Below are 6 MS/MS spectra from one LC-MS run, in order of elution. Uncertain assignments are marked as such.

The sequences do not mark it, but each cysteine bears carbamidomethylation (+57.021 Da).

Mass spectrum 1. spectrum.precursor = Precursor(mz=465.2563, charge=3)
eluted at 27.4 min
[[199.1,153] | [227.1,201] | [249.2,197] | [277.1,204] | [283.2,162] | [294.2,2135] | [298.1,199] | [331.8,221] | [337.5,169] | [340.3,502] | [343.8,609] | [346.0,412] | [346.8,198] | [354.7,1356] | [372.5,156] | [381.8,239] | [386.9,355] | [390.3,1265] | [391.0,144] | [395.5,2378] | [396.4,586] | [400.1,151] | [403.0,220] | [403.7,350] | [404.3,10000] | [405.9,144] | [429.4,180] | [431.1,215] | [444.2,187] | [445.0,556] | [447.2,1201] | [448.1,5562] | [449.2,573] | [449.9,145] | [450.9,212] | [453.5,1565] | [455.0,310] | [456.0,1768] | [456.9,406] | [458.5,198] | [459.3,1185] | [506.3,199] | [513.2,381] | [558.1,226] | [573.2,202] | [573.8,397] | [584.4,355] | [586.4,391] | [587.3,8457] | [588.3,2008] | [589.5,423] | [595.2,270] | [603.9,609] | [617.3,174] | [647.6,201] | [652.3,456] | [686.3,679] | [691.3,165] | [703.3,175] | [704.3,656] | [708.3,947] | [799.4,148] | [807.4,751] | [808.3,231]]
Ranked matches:
* QR(+10.01)GDQLVPFSTK(+8.01) (0.55)
Measured neutral mass: 1392.747 Da
Ion assignments: 277.1 -> b(2)-H2O; 294.2 -> y(5)²⁺; 343.8 -> y(6)²⁺; 354.7 -> b(6)²⁺; 395.5 -> b(7)-H2O²⁺; 404.3 -> b(7)²⁺; 459.3 -> prec-H2O³⁺; 587.3 -> y(5); 588.3 -> y(5) 13C; 595.2 -> b(5); 686.3 -> y(6); 708.3 -> b(6); 807.4 -> b(7); 808.3 -> b(7) 13C

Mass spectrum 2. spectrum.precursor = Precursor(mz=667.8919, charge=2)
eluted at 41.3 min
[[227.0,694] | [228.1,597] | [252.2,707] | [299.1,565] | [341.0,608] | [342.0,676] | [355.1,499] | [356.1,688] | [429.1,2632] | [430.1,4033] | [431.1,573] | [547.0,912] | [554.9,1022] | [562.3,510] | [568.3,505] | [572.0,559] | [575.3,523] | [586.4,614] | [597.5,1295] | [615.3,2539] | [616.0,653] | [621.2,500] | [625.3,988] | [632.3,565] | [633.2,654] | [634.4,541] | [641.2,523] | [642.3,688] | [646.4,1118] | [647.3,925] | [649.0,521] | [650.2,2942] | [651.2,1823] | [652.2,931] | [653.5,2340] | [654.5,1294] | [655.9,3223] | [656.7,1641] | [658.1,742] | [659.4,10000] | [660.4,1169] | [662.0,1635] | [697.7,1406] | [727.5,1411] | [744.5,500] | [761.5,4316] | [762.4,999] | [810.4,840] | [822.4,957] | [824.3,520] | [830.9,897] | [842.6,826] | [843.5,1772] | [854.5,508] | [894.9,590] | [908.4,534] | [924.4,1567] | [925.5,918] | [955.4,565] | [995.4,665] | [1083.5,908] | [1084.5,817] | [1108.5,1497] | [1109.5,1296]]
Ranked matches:
* IIAINSELTQPK(+8.01) (0.55)
Measured neutral mass: 1333.769 Da
Ion assignments: 227.0 -> b(2); 252.2 -> y(2); 554.9 -> y(10)²⁺; 659.4 -> prec-H2O²⁺; 810.4 -> y(7); 854.5 -> b(8); 924.4 -> y(8); 925.5 -> y(8) 13C; 955.4 -> b(9); 1083.5 -> b(10); 1108.5 -> y(10); 1109.5 -> y(10) 13C

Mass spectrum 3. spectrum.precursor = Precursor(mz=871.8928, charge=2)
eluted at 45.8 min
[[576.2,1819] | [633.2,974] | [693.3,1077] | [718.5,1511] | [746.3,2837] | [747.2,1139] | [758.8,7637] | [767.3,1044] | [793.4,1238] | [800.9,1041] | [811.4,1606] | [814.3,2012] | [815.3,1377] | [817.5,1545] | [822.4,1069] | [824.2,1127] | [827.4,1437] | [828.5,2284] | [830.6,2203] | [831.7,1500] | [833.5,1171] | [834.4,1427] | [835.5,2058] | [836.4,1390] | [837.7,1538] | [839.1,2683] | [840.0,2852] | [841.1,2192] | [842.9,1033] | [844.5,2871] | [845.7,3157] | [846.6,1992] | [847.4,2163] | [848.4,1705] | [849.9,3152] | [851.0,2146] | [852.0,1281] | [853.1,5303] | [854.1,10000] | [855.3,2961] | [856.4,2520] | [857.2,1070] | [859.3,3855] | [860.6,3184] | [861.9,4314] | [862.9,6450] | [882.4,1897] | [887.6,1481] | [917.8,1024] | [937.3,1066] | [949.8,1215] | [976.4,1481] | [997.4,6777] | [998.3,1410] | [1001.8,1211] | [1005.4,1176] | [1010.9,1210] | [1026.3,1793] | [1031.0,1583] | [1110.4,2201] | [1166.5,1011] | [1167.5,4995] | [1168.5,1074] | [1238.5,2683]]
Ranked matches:
* LLMM(+15.99)AGIDDCYTSAR(+10.01) (0.85)
* LLM(+15.99)MAGIDDCYTSAR(+10.01) (0.10)
Share of listed intensity explained: 31% | From protein: Small ribosomal subunit protein uS5 (RPS2, P15880) | Measured neutral mass: 1741.771 Da
Ion assignments, taking the likeliest candidate: 576.2 -> b(5); 633.2 -> b(6); 693.3 -> y(12)²⁺; 746.3 -> b(7); 747.2 -> b(7) 13C; 758.8 -> y(13)²⁺; 767.3 -> y(6); 862.9 -> prec-H2O²⁺; 882.4 -> y(7); 976.4 -> b(9); 997.4 -> y(8); 998.3 -> y(8) 13C; 1110.4 -> y(9); 1167.5 -> y(10); 1168.5 -> y(10) 13C; 1238.5 -> y(11)

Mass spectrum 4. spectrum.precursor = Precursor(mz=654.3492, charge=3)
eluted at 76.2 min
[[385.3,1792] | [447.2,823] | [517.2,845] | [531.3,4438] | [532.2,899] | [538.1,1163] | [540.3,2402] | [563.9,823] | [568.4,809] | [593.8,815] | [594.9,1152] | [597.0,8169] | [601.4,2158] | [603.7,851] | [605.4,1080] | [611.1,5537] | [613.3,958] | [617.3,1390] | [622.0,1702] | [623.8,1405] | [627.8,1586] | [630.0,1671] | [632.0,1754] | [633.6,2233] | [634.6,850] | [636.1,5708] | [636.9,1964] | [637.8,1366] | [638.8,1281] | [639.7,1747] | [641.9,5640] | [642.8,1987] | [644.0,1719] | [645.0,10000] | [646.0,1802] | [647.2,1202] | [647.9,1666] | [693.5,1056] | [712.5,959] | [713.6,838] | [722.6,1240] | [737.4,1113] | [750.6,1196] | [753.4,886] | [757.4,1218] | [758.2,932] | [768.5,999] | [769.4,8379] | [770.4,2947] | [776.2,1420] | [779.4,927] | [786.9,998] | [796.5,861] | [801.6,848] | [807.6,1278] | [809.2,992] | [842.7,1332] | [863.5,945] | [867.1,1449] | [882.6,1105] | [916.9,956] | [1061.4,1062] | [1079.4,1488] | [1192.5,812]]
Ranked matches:
* YAICSALAASALPALVM(+15.99)SK(+8.01) (0.90)
Share of listed intensity explained: 38% | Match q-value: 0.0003 | From protein: Large ribosomal subunit protein uL4 (RPL4, P36578) | Measured neutral mass: 1960.026 Da
Ion assignments: 531.3 -> b(11)-H2O²⁺; 540.3 -> b(11)²⁺; 597.0 -> b(12)²⁺; 601.4 -> y(5); 645.0 -> b(13)²⁺; 737.4 -> b(15)²⁺; 769.4 -> y(7); 770.4 -> y(7) 13C; 779.4 -> b(7); 786.9 -> b(16)²⁺; 807.6 -> y(16)²⁺; 882.6 -> y(8); 1079.4 -> b(11); 1192.5 -> b(12)

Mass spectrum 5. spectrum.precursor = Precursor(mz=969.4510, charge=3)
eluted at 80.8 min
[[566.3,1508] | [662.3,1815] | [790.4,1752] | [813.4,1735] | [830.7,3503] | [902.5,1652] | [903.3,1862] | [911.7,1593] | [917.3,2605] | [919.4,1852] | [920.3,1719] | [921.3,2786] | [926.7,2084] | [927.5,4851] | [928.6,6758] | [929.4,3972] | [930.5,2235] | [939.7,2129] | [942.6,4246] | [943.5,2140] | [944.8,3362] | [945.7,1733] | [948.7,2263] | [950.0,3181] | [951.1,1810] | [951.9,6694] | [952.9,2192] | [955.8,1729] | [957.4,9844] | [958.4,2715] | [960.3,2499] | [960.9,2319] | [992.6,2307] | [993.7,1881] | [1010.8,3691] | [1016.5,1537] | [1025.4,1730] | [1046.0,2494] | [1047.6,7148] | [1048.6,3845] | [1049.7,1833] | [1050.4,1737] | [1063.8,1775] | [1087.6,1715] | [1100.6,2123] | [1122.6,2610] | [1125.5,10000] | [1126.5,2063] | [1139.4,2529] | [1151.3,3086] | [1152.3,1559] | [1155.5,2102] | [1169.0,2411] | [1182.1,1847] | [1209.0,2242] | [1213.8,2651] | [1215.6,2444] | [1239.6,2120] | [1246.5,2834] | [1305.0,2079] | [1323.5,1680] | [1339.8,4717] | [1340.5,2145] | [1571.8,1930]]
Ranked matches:
* SIFSGIGSTAEPVSQSTTSDYQWDVSR isolated at M+1 (0.70)
* SIFSGIGSTAEPVSQ(+0.98)STTSDYQWDVSR (0.10)
Measured neutral mass: 2905.331 Da (M+1 peak)
Ion assignments, taking the likeliest candidate: 662.3 -> y(5) or b(7); 790.4 -> y(6); 830.7 -> y(14)²⁺; 919.4 -> b(19)²⁺ or y(16)-H2O²⁺; 928.6 -> y(16)²⁺; 1050.4 -> b(11) or y(8)-H2O; 1122.6 -> y(20)²⁺ or b(22)²⁺; 1151.3 -> y(21)²⁺; 1155.5 -> y(9); 1215.6 -> b(23)²⁺; 1246.5 -> b(13)

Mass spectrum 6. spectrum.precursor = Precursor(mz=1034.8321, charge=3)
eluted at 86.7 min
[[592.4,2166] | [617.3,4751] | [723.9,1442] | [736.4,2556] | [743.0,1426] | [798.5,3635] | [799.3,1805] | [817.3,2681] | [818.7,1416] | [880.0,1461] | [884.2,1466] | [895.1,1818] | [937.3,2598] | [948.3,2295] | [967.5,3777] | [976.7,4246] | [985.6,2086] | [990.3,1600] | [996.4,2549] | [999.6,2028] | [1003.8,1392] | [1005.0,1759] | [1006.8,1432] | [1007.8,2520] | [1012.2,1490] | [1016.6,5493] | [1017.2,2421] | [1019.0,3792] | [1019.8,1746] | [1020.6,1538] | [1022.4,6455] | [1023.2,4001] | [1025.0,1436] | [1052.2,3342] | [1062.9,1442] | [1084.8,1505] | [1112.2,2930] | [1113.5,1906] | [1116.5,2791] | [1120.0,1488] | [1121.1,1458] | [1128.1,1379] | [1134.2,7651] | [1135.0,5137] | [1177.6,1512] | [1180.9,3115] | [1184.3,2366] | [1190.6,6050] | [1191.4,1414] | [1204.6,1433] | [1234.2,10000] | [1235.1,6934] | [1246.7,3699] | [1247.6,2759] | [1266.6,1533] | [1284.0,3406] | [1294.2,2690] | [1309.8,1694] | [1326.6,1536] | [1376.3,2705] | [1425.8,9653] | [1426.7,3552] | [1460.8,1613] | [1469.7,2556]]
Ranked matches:
* AYHMMNKFLGSFIDHVHKEMDYFIK isolated at M+1 (0.80)
Measured neutral mass: 3101.474 Da (M+1 peak)
Ion assignments: 723.9 -> y(11)²⁺; 743.0 -> y(18)³⁺; 948.3 -> b(23)³⁺; 1113.5 -> y(18)²⁺; 1177.6 -> y(19)²⁺; 1266.6 -> b(21)²⁺; 1309.8 -> y(10)

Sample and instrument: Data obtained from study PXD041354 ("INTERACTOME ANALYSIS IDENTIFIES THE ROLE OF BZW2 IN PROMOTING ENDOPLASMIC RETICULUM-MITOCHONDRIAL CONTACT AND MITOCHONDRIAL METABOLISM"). The sample was taken from Homo sapiens. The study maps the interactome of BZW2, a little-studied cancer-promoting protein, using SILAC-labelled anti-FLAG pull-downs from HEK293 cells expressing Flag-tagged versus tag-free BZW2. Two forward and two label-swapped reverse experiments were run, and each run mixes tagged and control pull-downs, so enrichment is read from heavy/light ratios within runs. Experimental condition: strain: HEK293; material: cells; genotype: stable BZW2 expression; extract: anti-FLAG immunoprecipitation. Proteins were digested with trypsin. Recorded with CID fragmentation (instrument: Orbitrap Fusion). Fragment m/z values are accurate only to about 0.5.